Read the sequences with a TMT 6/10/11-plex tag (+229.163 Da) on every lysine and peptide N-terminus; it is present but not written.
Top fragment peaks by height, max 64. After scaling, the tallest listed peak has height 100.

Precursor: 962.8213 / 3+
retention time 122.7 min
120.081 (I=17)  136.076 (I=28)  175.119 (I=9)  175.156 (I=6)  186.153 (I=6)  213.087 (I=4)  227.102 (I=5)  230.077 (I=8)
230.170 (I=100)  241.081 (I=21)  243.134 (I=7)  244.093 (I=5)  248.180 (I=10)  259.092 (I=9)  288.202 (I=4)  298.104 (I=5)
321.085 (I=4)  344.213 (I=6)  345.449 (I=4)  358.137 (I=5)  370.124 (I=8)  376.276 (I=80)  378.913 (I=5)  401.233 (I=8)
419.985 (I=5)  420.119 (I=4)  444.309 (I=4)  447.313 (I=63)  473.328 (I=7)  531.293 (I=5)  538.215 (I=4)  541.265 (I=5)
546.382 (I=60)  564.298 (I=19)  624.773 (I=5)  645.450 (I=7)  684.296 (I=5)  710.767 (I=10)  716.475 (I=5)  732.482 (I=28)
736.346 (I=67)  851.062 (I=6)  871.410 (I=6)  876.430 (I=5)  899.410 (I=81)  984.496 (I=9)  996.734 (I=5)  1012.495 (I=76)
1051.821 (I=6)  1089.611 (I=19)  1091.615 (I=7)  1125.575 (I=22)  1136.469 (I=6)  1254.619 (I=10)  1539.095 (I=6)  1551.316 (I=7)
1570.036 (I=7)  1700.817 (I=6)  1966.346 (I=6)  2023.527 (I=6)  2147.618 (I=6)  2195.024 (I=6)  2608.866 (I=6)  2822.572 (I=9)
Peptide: NGYGDYLIEEEEGVNDQSVVAK
How sure: firm, 99%
Other candidates: none
Modified residues: only the fixed ones
Chemical formula: C120[13C]8H198N28[15N]2O45
Mass error: +2.9 ppm
Bond coverage: 14 of 21
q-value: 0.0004
Precursor neutral mass: 2885.442 Da
Order not shown by the fragments: G4-D5, E10-V14, N15-Q17
Matched peaks: Imm-Y 136.076, int ND 230.077, intact tag 230.170, int EE-18 241.081, int IE 243.134, int DQ 244.093, int EE 259.092, b_1 344.213, int NDQ 358.137, y_1 376.276, b_2 401.233, y_2 447.313, y_3 546.382, b_3 564.298, y_4 645.450, y_5 732.482, b_5 736.346, a_6 871.410, b_6 899.410, a_7 984.496, b_7 1012.495, y_8 1089.611, b_8 1125.575, b_9 1254.619

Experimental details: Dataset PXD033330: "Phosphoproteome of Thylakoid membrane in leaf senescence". The sample was taken from Arabidopsis thaliana. The sample: material: leaf thylakoid membrane; extract: phosphopeptides (Fe3+-NTA IMAC enrichment); fraction: 03. Digestion was done with trypsin. Acquisition was done on Q Exactive.